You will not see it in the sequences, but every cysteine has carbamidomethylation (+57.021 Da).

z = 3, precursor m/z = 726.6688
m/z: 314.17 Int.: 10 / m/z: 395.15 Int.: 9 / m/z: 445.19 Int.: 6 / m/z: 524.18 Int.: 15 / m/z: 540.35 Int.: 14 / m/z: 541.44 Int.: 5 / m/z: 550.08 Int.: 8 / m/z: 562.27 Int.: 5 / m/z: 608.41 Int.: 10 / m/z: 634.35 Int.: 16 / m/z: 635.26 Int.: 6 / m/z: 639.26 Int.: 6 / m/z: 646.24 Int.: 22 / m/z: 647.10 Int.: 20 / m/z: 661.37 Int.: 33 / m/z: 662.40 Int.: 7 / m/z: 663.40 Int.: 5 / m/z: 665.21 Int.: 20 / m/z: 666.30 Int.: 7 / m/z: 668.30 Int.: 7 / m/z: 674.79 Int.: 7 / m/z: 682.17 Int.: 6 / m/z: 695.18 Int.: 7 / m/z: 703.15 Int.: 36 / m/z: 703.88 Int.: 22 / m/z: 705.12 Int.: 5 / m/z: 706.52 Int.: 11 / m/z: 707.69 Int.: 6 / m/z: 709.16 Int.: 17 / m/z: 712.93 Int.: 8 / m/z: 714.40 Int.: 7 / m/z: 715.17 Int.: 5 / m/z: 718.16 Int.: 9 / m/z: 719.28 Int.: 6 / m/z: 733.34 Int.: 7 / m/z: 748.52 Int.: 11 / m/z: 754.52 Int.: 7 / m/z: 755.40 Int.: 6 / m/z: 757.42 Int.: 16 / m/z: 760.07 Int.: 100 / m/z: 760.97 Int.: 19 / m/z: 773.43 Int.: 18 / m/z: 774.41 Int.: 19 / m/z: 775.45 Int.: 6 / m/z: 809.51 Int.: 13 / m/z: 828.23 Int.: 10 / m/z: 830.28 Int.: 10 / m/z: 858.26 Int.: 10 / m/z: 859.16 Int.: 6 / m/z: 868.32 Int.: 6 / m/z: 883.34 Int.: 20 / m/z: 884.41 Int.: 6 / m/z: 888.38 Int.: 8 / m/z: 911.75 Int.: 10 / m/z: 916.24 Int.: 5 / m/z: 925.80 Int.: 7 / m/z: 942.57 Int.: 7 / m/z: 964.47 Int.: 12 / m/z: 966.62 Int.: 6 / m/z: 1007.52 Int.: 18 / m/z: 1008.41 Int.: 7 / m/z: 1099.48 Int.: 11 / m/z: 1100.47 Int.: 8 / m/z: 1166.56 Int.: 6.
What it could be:
* MTVIGYGEDISEEETETFK, 99%
Modified residues: none; Calculated mass: 2176.9722 Da; Precursor error: +5.7 ppm
Peak assignments:
m/z: 314.17 Int.: 10 "b3-H2O" / m/z: 395.15 Int.: 9 "y3" / m/z: 445.19 Int.: 6 "b4" / m/z: 524.18 Int.: 15 "y4" / m/z: 540.35 Int.: 14 "b10(2+)" / m/z: 541.44 Int.: 5 "none" / m/z: 550.08 Int.: 8 "none" / m/z: 562.27 Int.: 5 "none" / m/z: 608.41 Int.: 10 "none" / m/z: 634.35 Int.: 16 "none" / m/z: 635.26 Int.: 6 "none" / m/z: 639.26 Int.: 6 "b12-H2O(2+)" / m/z: 646.24 Int.: 22 "none" / m/z: 647.10 Int.: 20 "none" / m/z: 661.37 Int.: 33 "none" / m/z: 662.40 Int.: 7 "none" / m/z: 663.40 Int.: 5 "none" / m/z: 665.21 Int.: 20 "b6" / m/z: 666.30 Int.: 7 "b6 13C" / m/z: 668.30 Int.: 7 "none" / m/z: 674.79 Int.: 7 "none" / m/z: 682.17 Int.: 6 "none" / m/z: 695.18 Int.: 7 "none" / m/z: 703.15 Int.: 36 "none" / m/z: 703.88 Int.: 22 "b13-H2O(2+)" / m/z: 705.12 Int.: 5 "none" / m/z: 706.52 Int.: 11 "none" / m/z: 707.69 Int.: 6 "none" / m/z: 709.16 Int.: 17 "none" / m/z: 712.93 Int.: 8 "b13(2+)" / m/z: 714.40 Int.: 7 "none" / m/z: 715.17 Int.: 5 "none" / m/z: 718.16 Int.: 9 "none" / m/z: 719.28 Int.: 6 "none" / m/z: 733.34 Int.: 7 "none" / m/z: 748.52 Int.: 11 "none" / m/z: 754.52 Int.: 7 "none" / m/z: 755.40 Int.: 6 "none" / m/z: 757.42 Int.: 16 "y13(2+)" / m/z: 760.07 Int.: 100 "none" / m/z: 760.97 Int.: 19 "none" / m/z: 773.43 Int.: 18 "none" / m/z: 774.41 Int.: 19 "none" / m/z: 775.45 Int.: 6 "none" / m/z: 809.51 Int.: 13 "none" / m/z: 828.23 Int.: 10 "b15(2+)" / m/z: 830.28 Int.: 10 "none" / m/z: 858.26 Int.: 10 "y15-H2O(2+)" / m/z: 859.16 Int.: 6 "none" / m/z: 868.32 Int.: 6 "none" / m/z: 883.34 Int.: 20 "y7" / m/z: 884.41 Int.: 6 "y7 13C" / m/z: 888.38 Int.: 8 "none" / m/z: 911.75 Int.: 10 "none" / m/z: 916.24 Int.: 5 "none" / m/z: 925.80 Int.: 7 "none" / m/z: 942.57 Int.: 7 "none" / m/z: 964.47 Int.: 12 "y17-H2O(2+)" / m/z: 966.62 Int.: 6 "none" / m/z: 1007.52 Int.: 18 "b18-H2O(2+)" / m/z: 1008.41 Int.: 7 "none" / m/z: 1099.48 Int.: 11 "y9" / m/z: 1100.47 Int.: 8 "y9 13C" / m/z: 1166.56 Int.: 6 "b11".

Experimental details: Organism(s): Eubacterium limosum. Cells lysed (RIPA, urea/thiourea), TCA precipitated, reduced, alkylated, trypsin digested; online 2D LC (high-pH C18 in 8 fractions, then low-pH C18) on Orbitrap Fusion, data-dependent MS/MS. Sample conditions: strain: ATCC 8486; genome: CP019962.1; material: cells; treatment: gamma-butyrobetaine as growth substrate; dose: 50 mM; medium: defined anaerobic low salt medium. Protein digestion was performed with trypsin. Instrument | Orbitrap Fusion. Fragment masses are of low resolution, good to about 0.5 m/z.